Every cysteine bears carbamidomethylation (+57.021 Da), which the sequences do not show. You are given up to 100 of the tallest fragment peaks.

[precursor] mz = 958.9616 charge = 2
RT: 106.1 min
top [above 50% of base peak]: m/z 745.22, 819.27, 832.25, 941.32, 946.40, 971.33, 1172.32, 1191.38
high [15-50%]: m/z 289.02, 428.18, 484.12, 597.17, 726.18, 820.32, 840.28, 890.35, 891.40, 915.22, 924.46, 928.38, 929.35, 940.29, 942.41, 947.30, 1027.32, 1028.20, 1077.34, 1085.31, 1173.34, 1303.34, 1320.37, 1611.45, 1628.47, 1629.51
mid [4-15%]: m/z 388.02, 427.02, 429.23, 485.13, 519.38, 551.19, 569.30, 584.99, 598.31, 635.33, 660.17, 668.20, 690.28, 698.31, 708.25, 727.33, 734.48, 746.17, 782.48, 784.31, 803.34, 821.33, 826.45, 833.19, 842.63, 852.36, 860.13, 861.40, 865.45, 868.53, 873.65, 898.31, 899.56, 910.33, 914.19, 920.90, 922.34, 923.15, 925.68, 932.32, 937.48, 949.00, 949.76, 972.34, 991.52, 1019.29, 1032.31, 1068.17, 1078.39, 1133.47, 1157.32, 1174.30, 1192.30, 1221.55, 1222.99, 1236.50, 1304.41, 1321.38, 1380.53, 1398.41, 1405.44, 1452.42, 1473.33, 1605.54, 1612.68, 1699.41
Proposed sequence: (+26)-ATIDGLENMNSPEMVAAK
Reliability: 90%
Cleavages seen: 13 of 17; Source protein: Small ribosomal subunit protein uS5 (rpsE, P0A7W3); Residues: 139-156
Peak annotations: 289.02 is y3, 388.02 is y4, 427.02 is b4, 484.12 is b5, 485.13 is b5 13C, 597.17 is b6, 598.31 is b6 13C, 698.31 is a7, 708.25 is b7-H2O, 726.18 is b7, 727.33 is b7 13C, 745.22 is y7, 746.17 is y7 13C, 803.34 is y15++, 832.25 is y8, 833.19 is y8 13C, 840.28 is b8, 910.33 is y17++, 946.40 is y9, 947.30 is y9 13C, 971.33 is b9, 972.34 is b9 13C, 1077.34 is y10, 1078.39 is y10 13C, 1085.31 is b10, 1172.32 is b11, 1191.38 is y11, 1192.30 is y11 13C, 1320.37 is y12, 1321.38 is y12 13C, 1380.53 is b13-H2O, 1398.41 is b13, 1605.54 is y15, 1611.45 is b15-NH3, 1628.47 is b15, 1629.51 is b15 13C

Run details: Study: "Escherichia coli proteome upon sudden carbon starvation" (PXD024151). The sample was taken from Escherichia coli. Recorded for this sample: material: cells. Digested with trypsin. Acquisition details: instrument LTQ Orbitrap Elite, fragmentation CID. Fragments were measured at unit resolution, so match them within 0.5 m/z.